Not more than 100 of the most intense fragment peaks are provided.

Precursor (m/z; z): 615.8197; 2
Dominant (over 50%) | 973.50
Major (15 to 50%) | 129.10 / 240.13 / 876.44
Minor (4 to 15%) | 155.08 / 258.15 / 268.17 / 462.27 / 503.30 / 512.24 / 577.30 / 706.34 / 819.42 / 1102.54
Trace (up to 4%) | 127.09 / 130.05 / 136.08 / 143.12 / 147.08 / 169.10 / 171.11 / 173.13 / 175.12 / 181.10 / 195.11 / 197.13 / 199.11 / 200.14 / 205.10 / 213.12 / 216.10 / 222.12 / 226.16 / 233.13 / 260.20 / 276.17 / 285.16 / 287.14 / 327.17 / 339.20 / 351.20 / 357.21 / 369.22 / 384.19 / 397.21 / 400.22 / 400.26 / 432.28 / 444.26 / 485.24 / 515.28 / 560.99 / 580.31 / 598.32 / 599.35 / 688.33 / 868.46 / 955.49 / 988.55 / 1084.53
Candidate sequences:
1) KEPGLEDSVTR (99%)
Mods: none
Precursor error: -0.3 ppm
Explained intensity: 69%
Bonds covered: 9 of 10
From protein: Complex I-B14.7 (nduf-11, Q17512)
Protein's organism: Caenorhabditis elegans
Residues whose order the peaks leave open: S8-V9
Assignments: 973.50 is y9, 876.44 is y8, 240.13 is b2-H2O, 462.27 is y4, 706.34 is y6, 577.30 is y5, 819.42 is y7, 1102.54 is y10, 155.08 is int(PG), 268.17 is int(PGL), 258.15 is b2, 512.24 is int(PGLED), 397.21 is int(EPGL), 175.12 is y1, 1084.53 is y10-H2O, 171.11 is int(GL), 143.12 is int(GL-CO), 688.33 is y6-H2O, 444.26 is y4-H2O, 127.09 is int(PG-CO), 276.17 is y2

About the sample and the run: Organism(s): Caenorhabditis elegans. The study asks whether the disordered C-terminal domain of the synaptonemal complex protein SYP-4 carries phosphorylation sites that regulate meiotic crossovers in C. elegans. HA-tagged SYP-4 was immunoprecipitated from meiotic nuclei of synchronised young adults (three biological replicates; two trypsin-digested, one chymotrypsin-digested) and analysed for phosphosites. There are no treatment or genotype comparisons. Cleaved with chymotrypsin.